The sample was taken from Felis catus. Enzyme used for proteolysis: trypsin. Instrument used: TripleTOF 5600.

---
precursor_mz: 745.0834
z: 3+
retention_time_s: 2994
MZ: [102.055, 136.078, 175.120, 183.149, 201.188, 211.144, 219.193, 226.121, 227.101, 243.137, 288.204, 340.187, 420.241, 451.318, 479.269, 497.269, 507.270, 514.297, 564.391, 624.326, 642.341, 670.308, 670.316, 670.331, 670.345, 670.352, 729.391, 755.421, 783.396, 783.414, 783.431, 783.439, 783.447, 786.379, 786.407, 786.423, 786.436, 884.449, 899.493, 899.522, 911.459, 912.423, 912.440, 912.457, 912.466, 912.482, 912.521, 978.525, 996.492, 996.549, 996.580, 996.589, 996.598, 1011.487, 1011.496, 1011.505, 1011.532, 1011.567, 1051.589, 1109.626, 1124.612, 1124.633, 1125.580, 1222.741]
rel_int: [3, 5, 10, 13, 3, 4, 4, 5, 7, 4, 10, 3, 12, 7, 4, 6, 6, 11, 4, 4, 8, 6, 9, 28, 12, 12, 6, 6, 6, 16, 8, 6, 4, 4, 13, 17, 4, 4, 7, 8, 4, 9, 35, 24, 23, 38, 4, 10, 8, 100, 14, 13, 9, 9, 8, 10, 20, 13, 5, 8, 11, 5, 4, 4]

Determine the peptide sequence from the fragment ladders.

Converting the precursor at m/z 745.0834 (3+) to neutral mass gives 2232.228 Da.

The y ladder begins at 19.018 (water plus a proton) and is read from the C-terminus:
y1 175.120: +156.102 = R
y2 288.204: +113.084 = L/I
y4 514.297: +226.093 = a gap, perhaps E + P
y6 729.391: +215.094 = a gap, perhaps N + T, or Q + S
y7 786.407: +57.016 = G
y8 899.493: +113.086 = L/I
y9 996.549: +97.056 = P
y10 1109.626: +113.077 = L/I
What is left from the last y ion to MH+: 1123.61 = a gap of unknown composition

b ladder, read from the N-terminal end, beginning with a proton (1.007):
b1 420.241: +419.234 = D with the terminal +304.21
b2 507.270: +87.029 = S
b3 670.331: +163.061 = Y
b4 783.414: +113.083 = L/I
b5 912.466: +129.052 = E
b6 1011.532: +99.066 = V
b7 1124.612: +113.080 = L/I

Result: [iTRAQ8plex]-DSYLEVLLPLG[gap 215.094][gap 226.093]LR, incomplete where a mass is shown. L = Leu or Ile.

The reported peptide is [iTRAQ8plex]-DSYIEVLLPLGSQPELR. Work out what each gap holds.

Gap 215.094 -> SQ (215.091)
Gap 226.093 -> PE (226.095)
The peptide's calculated mass is 2232.231 Da.

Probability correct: 0.99
Fragment matches:
102.055	Imm-E
136.078	Imm-Y
175.120	y1+
183.149	int. LP-CO
211.144	int. LP
227.101	int. PE
288.204	y2+
340.187	int. PEL
420.241	b1+
479.269	a2+
497.269	y4-NH3+
507.270	b2+
514.297	y4+
642.341	a3+
670.331	b3+
729.391	y6+
755.421	a4+
783.414	b4+
786.407	y7+
899.493	y8+
912.466	b5+
978.525	y9-H2O+
996.549	y9+
1011.532	b6+
1109.626	y10+
1124.612	b7+